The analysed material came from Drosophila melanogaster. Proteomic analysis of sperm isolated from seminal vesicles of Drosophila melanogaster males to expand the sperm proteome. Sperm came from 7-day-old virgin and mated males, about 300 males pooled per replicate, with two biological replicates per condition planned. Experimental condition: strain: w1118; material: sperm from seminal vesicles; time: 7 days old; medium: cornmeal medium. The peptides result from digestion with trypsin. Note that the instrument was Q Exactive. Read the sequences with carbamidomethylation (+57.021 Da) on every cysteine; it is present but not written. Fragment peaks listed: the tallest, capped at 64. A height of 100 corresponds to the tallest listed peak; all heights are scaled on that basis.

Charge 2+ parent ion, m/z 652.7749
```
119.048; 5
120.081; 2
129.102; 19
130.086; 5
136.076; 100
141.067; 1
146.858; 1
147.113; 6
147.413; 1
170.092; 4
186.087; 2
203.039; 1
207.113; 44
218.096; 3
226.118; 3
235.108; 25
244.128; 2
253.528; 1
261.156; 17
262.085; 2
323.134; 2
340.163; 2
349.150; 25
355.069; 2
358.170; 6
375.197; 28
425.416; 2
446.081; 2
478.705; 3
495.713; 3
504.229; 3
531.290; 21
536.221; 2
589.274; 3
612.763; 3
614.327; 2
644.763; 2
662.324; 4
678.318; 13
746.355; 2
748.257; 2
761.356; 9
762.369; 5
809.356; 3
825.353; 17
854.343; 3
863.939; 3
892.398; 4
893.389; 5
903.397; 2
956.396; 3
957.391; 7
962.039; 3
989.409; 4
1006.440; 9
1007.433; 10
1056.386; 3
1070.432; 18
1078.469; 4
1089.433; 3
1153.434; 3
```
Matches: {"YANMM(ox)M(ox)GVNNK": "about even, 55%", "YANM(ox)M(ox)MGVNNK": "less likely, 35%", "YANM(ox)MM(ox)GVNNK": "less likely, 10%"}
Localization is not certain.
Observed mass: 1303.535 Da
Assignments, assuming the first:
m/z 136.076: imm Y
m/z 207.113: a2
m/z 375.197: y3
m/z 349.150: b3
m/z 235.108: b2
m/z 531.290: y5
m/z 129.102: y1-H2O
m/z 1070.432: y9
m/z 825.353: y7
m/z 261.156: y2
m/z 678.318: y6
m/z 761.356: y7-CH4SO
m/z 1006.440: y9-CH4SO
m/z 147.113: y1
m/z 358.170: y3-NH3
m/z 130.086: y1-NH3
m/z 892.398: y8-CH4SO
m/z 956.396: y8
m/z 478.705: y8++
m/z 186.087: internal AN
m/z 614.327: y6-CH4SO
m/z 244.128: y2-NH3